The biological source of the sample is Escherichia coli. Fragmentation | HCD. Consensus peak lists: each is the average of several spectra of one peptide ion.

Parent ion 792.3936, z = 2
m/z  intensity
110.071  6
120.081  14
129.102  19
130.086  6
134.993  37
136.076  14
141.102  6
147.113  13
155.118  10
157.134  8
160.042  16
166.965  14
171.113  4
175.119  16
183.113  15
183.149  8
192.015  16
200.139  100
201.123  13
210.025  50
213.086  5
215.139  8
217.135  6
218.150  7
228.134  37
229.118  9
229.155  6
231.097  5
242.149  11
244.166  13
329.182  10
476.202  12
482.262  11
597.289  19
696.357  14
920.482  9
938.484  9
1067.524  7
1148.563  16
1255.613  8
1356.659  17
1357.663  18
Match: NITSTEELVDYTAK
Chance of being right: 0.99
Mods: none
Theoretical neutral mass: 1582.7726 Da
Share of listed intensity explained: 54%
Residues the ladder does not order: N1-I2, S4-T5, E7-L8, Y11-T12
Peaks accounted for:
m/z 147.113: y1
m/z 218.150: y2
m/z 482.262: y4
m/z 597.289: y5
m/z 696.357: y6
m/z 938.484: y8
m/z 1067.524: y9
m/z 1255.613: y11
m/z 1356.659: y12
m/z 228.134: b2
m/z 329.182: b3
m/z 129.102: y1-18
m/z 130.086: y1-17
m/z 201.123: y2-17
m/z 920.482: y8-18
m/z 200.139: a2
m/z 213.086: internal TE-18
m/z 215.139: internal IT
m/z 231.097: internal TE
m/z 136.076: imm. Y
m/z 1357.663: y12+i